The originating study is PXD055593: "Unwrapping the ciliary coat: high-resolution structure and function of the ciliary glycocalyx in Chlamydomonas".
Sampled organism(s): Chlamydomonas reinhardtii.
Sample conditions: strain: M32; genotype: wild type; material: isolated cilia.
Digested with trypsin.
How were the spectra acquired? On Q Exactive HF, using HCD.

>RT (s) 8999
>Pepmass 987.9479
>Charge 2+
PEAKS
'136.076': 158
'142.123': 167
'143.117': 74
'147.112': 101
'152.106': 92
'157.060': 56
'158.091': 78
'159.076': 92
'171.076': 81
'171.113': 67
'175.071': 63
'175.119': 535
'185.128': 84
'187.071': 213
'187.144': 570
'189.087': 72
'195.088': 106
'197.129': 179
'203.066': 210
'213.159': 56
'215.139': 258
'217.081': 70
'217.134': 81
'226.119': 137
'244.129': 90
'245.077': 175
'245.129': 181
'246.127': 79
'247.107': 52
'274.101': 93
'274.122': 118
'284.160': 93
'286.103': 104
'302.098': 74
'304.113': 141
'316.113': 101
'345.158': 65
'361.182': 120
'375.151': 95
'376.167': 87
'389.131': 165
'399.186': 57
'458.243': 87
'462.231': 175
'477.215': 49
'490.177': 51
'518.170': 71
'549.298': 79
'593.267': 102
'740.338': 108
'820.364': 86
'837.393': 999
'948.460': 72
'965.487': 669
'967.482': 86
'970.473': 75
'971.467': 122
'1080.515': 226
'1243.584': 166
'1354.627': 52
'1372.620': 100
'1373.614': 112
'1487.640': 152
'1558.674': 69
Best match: LTSDADEYDKPFMTGER - secure
Calculated mass: 1973.8677 Da
Precursor error: +6.9 ppm
Explained intensity: 80%
Bond coverage: 13 of 16
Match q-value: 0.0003
Measured neutral mass: 1973.881 Da
Specificity: one end was not made by the enzyme
Annotation:
m/z 837.39: y7
m/z 965.49: y8
m/z 187.14: a2
m/z 175.12: y1
m/z 215.14: b2
m/z 1080.52: y9
m/z 187.07: internal-DA
m/z 203.07: internal-SD
m/z 245.13: internal-PF
m/z 197.13: b2-18
m/z 245.08: internal-DE
m/z 462.23: y4
m/z 1243.58: y10
m/z 389.13: internal-SDAD
m/z 136.08: immonium Y
m/z 1487.64: y12
m/z 304.11: internal-TSD
m/z 361.18: y3
m/z 1373.61: y11 isotope
m/z 740.34: y6
m/z 286.10: internal-TSD-18
m/z 593.27: y5
m/z 316.11: internal-ADE
m/z 1372.62: y11
m/z 375.15: internal-TSDA
m/z 274.10: internal-SDA
m/z 284.16: b3-18
m/z 159.08: internal-TG
m/z 244.13: internal-DK
m/z 376.17: internal-PFM
m/z 820.36: y7-17
m/z 217.13: internal-PF-28
m/z 171.08: internal-TS-18
m/z 158.09: y1-17
m/z 302.10: internal-DAD
m/z 948.46: y8-17
m/z 189.09: internal-TS
m/z 217.08: internal-DE-28
m/z 1558.67: y13
m/z 175.07: internal-SD-28
m/z 399.19: b4-18
m/z 477.22: internal-PFMT